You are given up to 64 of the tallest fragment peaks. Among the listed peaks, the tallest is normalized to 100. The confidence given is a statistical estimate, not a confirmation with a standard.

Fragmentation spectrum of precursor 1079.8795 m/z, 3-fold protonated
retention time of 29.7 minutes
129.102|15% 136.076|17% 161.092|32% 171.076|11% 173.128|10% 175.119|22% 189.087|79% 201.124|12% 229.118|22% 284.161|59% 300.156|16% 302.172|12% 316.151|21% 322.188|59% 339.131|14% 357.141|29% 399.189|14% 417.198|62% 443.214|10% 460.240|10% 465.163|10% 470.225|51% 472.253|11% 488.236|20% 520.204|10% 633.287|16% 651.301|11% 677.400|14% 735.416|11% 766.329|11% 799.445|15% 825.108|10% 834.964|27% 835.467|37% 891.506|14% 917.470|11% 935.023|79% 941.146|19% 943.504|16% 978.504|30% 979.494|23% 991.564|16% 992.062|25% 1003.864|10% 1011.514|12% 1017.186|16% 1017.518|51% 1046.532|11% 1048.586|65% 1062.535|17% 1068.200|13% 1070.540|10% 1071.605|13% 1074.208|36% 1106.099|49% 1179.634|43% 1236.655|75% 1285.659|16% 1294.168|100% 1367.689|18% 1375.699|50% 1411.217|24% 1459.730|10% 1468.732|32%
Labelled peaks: 175.12 y1, 322.19 y2, 677.40 y5, 943.50 y7, 472.25 y7^2, 1071.61 y8, 735.42 y11^2, 799.45 y12^2, 834.96 y13^2, 891.51 y14^2, 935.02 y15^2, 991.56 y16^2, 1048.59 y17^2, 1106.10 y18^2, 1179.63 y19^2, 1236.66 y20^2, 1294.17 y21^2, 1375.70 y22^2, 1411.22 y23^2, 1468.73 y24^2, 979.49 y24^3, 1017.19 y25^3, 189.09 b2, 302.17 b3, 417.20 b4, 488.24 b5, 651.30 b6, 766.33 b7, 1285.66 y21-NH3^2, 1459.73 y24-H2O^2, 171.08 b2-H2O, 284.16 b3-H2O, 399.19 b4-H2O, 470.23 b5-H2O, 633.29 b6-H2O, 161.09 a2, 460.24 a5, 1074.21 prec-NH3^3, 173.13 int. SI-CO, 201.12 int. SI, 229.12 int. ID, 300.16 int. IDA, 316.15 int. SID, 465.16 int. DAYD, 136.08 Imm-Y, 835.47 y13^2 13C, 992.06 y16^2 13C, 1017.52 y25^3 13C
Top candidate: TSIDAYDNFDNISLAQRLEKHELIEFR, 99%
Modifications: none; Error: +2.0 ppm; Intensity explained: 86%; Protein match: Clathrin heavy chain 1 (CLTC, Q00610); Species: Homo sapiens; Precursor neutral mass: 3236.617 Da

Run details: The sample was sourced from Homo sapiens. Conditions of this sample: clinical group: histologically normal; time: fetal; material: ovary; extract: basic reversed-phase peptide fractionation; method: basic reversed-phase fractionation, LTQ Orbitrap Velos; fraction: 23. Peptides were produced with trypsin as the protease. Fragmentation | HCD.